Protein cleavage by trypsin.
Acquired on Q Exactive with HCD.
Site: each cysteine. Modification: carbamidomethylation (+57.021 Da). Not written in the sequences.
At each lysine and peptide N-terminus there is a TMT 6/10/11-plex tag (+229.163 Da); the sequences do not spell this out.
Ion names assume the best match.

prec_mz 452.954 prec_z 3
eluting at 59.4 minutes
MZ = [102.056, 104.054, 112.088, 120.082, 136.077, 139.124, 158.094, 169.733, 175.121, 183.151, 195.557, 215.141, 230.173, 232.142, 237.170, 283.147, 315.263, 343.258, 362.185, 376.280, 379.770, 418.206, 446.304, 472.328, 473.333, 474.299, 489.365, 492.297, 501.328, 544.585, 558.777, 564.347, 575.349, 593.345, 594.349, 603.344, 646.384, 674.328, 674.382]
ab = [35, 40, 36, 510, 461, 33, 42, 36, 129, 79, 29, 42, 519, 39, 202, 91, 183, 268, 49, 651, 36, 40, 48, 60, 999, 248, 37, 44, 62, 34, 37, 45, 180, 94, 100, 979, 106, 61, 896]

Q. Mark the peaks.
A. 376.28 = y1; 473.33 = y2; 237.17 = y2^2+; 343.26 = b1; 474.30 = b2; 603.34 = b3; 674.38 = b4; 315.26 = a1; 446.30 = a2; 575.35 = a3; 646.38 = a4; 102.06 = imm(E); 104.05 = imm(M); 230.17 = cleaved tag

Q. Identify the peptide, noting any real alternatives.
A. {"IMEAPIPK": 0.99}

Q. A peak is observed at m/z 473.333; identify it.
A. Assignment for m/z 473.333: y2, i.e. the last 2 residues (PK), charge 1+.

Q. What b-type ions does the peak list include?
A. b1, b2, b3 and b4.

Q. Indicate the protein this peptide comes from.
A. High mobility group nucleosome-binding domain-containing protein 5 (Hmgn5, Q9JL35, Mus musculus), residues 84 to 91.

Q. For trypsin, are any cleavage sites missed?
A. No missed sites.